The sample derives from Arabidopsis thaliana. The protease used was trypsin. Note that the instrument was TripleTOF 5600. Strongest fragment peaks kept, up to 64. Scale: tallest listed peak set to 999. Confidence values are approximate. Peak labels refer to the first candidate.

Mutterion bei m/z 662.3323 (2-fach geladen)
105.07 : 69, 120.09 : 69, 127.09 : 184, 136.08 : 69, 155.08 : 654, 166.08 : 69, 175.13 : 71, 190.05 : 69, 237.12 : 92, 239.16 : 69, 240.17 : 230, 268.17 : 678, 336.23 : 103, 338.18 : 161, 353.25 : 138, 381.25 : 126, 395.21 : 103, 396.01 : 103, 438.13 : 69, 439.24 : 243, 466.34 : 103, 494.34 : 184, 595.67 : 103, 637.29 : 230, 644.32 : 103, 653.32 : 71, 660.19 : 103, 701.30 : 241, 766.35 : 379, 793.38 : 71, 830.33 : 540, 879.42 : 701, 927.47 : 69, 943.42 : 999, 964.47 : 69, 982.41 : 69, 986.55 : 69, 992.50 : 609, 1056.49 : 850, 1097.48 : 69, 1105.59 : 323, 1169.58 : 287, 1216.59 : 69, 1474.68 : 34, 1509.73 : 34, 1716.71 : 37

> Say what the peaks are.
127.09: a2+ | 155.08: b2+ | 240.17: a3+ | 268.17: b3+ | 338.18: y2+ | 381.25: b4+ | 466.34: a5+ | 494.34: b5+ | 637.29: y5-CH4SO+ | 653.32: precursor-H2O++ | 701.30: y5+ | 830.33: y6+ | 879.42: y7-CH4SO+ | 943.42: y7+ | 992.50: y8-CH4SO+ | 1056.49: y8+ | 1105.59: y9-CH4SO+ | 1169.58: y9+

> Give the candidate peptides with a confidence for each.
GPIILEM(ox)DTYR, 99%

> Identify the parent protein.
Pyruvate dehydrogenase E1 component subunit alpha-1, mitochondrial (E1 ALPHA, P52901), residues 277 to 287; the same sequence is also encoded elsewhere (other genes: 4).

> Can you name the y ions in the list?
y2, y5, y6, y7, y8 and y9.

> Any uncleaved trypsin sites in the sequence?
Missed sites: 0.